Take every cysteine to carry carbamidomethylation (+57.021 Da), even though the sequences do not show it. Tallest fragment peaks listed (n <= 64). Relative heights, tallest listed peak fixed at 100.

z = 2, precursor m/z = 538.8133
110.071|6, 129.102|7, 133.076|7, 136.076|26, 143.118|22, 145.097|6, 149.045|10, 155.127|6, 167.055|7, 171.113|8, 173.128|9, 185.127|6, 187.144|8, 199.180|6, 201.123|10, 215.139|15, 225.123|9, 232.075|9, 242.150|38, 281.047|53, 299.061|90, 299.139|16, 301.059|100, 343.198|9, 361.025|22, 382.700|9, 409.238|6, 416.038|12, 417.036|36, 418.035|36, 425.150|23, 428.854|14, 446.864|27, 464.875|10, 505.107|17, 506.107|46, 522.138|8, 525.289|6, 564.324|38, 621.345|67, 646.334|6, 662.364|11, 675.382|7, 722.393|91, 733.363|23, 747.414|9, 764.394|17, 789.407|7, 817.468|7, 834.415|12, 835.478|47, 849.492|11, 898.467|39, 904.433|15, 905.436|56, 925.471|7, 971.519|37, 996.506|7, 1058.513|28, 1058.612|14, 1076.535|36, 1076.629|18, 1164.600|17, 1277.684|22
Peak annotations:
y8	722.393
y7	621.345
y9	835.478
y6	564.324
b3	242.150
y9-H2O	817.468
y9-H2O 2+	409.238
y1	155.127
Suggested sequence: GAILTGPPGTGK(+8) - 90%
PTMs: a heavy SILAC label on K12; Chemical formula: C41[13C]6H81N11[15N]2O15; Error: +0.3 ppm; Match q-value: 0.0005; Protein match: Mitochondrial inner membrane m-AAA protease component AFG3L2 (AFG3L2, Q9Y4W6); Location: 343-354; Protein's organism: Homo sapiens; Order taken from the database: G1-I3, P7-G11

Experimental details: This sample is of Homo sapiens origin. The peptides come from proteins digested with trypsin. Run on Orbitrap Fusion Lumos. Where isotope peaks gave a fragment's charge, it was converted to its singly charged m/z.